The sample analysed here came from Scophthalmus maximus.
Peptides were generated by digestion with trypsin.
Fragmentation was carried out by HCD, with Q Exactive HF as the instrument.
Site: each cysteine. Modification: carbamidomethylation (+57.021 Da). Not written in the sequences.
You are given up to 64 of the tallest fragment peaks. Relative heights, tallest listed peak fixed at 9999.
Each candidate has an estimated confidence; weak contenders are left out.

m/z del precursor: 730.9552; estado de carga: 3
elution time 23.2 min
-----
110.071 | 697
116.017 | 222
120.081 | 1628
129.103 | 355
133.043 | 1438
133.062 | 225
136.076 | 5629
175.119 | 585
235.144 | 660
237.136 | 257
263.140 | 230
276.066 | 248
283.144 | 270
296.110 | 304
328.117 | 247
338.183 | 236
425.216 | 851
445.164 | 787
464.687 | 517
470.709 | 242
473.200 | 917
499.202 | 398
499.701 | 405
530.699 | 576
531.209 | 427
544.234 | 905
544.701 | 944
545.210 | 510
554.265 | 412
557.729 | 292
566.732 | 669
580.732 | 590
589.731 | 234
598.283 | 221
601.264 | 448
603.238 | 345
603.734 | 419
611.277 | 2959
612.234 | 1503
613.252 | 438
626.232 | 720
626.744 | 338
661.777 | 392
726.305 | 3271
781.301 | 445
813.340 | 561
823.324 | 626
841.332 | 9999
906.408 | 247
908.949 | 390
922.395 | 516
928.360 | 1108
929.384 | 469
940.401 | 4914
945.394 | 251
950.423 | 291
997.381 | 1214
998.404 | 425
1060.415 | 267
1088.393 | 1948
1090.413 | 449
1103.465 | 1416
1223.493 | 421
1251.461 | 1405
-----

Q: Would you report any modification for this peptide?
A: Modifications to report: none.

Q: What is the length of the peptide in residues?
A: 18 residues in total.

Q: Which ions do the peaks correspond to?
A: 175.119 [y1], 338.183 [y2], 425.216 [y3], 554.265 [y4], 611.277 [y5], 726.305 [y6], 841.332 [y7], 940.401 [y8], 470.709 [y8++], 1103.465 [y9], 445.164 [b3], 544.234 [b4], 601.264 [b5], 813.340 [b7], 928.360 [b8], 464.687 [b8++], 1088.393 [b9], 544.701 [b9++], 1251.461 [b10], 626.232 [b10++], 823.324 [y7-H2O], 922.395 [y8-H2O], 235.144 [internal YV-CO], 237.136 [internal HV], 263.140 [internal YV], 276.066 [internal DC], 328.117 [internal PDD], 110.071 [imm. H], 120.081 [imm. F], 133.043 [imm. C(cam)], 136.076 [imm. Y]

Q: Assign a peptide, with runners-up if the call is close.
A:
* FCHVGPDDCYVDDGESYR, probability 0.99

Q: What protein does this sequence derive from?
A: trypsin (SMAX5B_016849, A0A2U9CDZ1), residues 611 to 628 (not unique: other genes encoding it, 2).

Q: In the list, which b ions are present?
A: b3, b4, b5, b7, b8, b9 and b10.